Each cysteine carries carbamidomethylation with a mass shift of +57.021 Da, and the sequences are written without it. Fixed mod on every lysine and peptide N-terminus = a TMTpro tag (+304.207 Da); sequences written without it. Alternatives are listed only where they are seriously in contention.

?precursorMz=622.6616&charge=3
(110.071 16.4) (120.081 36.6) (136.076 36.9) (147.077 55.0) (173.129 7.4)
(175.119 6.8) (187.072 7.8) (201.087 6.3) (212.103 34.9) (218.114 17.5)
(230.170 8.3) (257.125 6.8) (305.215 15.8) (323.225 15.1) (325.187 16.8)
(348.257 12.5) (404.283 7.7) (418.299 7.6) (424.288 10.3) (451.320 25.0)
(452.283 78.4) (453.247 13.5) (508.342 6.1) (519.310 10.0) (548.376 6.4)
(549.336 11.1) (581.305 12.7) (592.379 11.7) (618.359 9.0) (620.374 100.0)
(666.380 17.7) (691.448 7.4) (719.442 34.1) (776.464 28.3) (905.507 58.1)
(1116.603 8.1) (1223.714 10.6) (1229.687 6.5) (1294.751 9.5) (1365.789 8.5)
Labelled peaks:
- 147.077: y1
- 218.114: y2
- 452.283: b1
- 549.336: b2
- 620.374: b3
- 719.442: b4
- 776.464: b5
- 905.507: b6
- 1116.603: b8
- 1229.687: b9
- 201.087: y2-NH3
- 424.288: a1
- 592.379: a3
- 691.448: a4
- 187.072: internal GE
- 212.103: internal PN
- 257.125: internal QQ
- 325.187: internal PNI
- 453.247: internal PNIQ
- 581.305: internal PNIQQ
- 120.081: immonium F
- 136.076: immonium Y
- 305.215: whole tag
Candidate: FPAVGEPNIQQYAQ, 99%
Mods: only the fixed ones; Chemical formula: C79[13C]7H129N19[15N]2O25; Theoretical neutral mass: 1864.9644 Da; Bond coverage: 10 of 13; From protein: UDP-N-acetylglucosamine--peptide N-acetylglucosaminyltransferase 110 kDa subunit (Ogt, P56558); Position in protein: 868-881; Taxon: Rattus norvegicus; Measured neutral mass: 1864.963 Da; Residues whose order the peaks leave open: P7-N8, Q10-Y12

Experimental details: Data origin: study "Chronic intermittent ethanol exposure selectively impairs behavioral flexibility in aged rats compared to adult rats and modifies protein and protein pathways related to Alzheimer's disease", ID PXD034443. The sample under study is from Rattus norvegicus. Sample conditions: material: hippocampus; time: young adult (8 weeks old at start); tmt mix: ethanol gavage and water gavage rats; fraction: 2. Protein digestion was performed with trypsin. The instrument used was Q Exactive HF.